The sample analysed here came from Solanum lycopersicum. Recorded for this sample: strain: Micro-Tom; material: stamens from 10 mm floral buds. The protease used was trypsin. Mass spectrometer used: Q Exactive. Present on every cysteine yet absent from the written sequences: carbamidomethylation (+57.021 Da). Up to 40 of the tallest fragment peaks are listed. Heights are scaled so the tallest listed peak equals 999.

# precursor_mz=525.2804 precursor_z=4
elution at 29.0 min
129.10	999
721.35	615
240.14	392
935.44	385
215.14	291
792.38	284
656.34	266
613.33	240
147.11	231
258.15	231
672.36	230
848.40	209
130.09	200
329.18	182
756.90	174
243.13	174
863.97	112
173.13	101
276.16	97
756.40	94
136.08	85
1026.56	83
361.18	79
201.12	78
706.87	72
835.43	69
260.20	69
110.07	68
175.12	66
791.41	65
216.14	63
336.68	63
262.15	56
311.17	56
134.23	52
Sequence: LEESKVEEKPKEPAVEEK - 90%
Mods: none
Formula: C91H152N22O34
Precursor error: +4.0 ppm
Share of listed intensity explained: 44%
Cleavages seen: 8 of 17
From protein: Titin-like (A0A3Q7F9D4)
Position in protein: 2929-2946
Protein's organism: Solanum lycopersicum
Precursor neutral mass: 2097.092 Da
Peaks accounted for: 129.10 y1-H2O; 130.09 y1-NH3; 147.11 y1; 215.14 a2; 243.13 b2; 258.15 y2-H2O; 276.16 y2; 336.68 y6++; 672.36 y6; 706.87 y12++; 756.40 y13++; 863.97 y15++; 1026.56 y9